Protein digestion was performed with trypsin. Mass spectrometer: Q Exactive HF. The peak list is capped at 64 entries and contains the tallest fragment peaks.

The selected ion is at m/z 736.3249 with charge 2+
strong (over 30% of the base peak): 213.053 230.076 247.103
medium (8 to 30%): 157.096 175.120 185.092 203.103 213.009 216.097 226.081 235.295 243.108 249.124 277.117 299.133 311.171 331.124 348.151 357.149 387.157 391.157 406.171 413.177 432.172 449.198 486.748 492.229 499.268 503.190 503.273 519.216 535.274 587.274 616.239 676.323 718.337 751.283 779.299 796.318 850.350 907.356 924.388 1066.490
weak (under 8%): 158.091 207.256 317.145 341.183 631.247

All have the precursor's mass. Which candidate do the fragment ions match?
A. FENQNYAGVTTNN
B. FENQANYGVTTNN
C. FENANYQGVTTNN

Candidate A, FENQNYAGVTTNN. Totals of matched b and y ions: 9 for A, 7 for B and 6 for C.

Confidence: 0.99
Peak labels: 157.096 GV internal, 185.092 TT-H2O internal, 203.103 TT internal, 216.097 TN internal, 230.076 y2-NH3, 243.108 NQ internal, 247.103 y2, 249.124 a2, 277.117 b2, 299.133 TTN-H2O internal, 317.145 TTN internal, 331.124 y3-NH3, 348.151 y3, 357.149 NQN internal, 391.157 b3, 406.171 QNY internal, 432.172 y4-NH3, 449.198 y4, 519.216 b4, 587.274 y6-H2O, 616.239 b5-NH3, 676.323 y7, 779.299 b6-NH3, 796.318 b6, 907.356 b8-NH3, 924.388 b8